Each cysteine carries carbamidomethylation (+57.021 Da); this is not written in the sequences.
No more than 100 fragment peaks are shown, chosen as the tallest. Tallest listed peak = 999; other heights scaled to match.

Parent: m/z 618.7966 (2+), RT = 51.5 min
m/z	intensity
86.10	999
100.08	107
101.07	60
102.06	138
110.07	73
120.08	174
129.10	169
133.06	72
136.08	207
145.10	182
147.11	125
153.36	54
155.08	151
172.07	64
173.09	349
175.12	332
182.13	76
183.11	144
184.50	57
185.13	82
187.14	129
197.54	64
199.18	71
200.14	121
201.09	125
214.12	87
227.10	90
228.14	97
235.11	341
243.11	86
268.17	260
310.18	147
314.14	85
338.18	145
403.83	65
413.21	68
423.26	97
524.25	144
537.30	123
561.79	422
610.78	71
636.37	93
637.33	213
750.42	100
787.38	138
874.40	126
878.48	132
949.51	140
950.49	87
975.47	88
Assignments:
imm L/I: 86.10
imm E: 102.06
imm Y: 136.08
a2: 173.09
y1: 175.12
b2: 201.09
y2: 338.18
y4: 524.25
y5: 637.33
y6: 750.42
Leading candidate: AENGDILGEYR 0.99
Chemical formula: C52H81N15O20 | Monoisotopic mass: 1235.5782 Da | Mass error: +0.3 ppm | Bond coverage: 6 of 10 | Taxon: Streptococcus pneumoniae | Stretches of unproven order: A1-E2, N3-D5, G8-E9

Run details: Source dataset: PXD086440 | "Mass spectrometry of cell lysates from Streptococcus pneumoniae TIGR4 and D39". Species listed for the study: Streptococcus pneumoniae TIGR4 and Streptococcus pneumoniae D39. Experimental condition: strain: TIGR4; genotype: wild type; material: cell lysate; extract: size-exclusion fractions 4-5, >10 kDa, SDS-PAGE band. Proteins were subjected to digestion with trypsin. Mass spectrometer used: Q Exactive HF.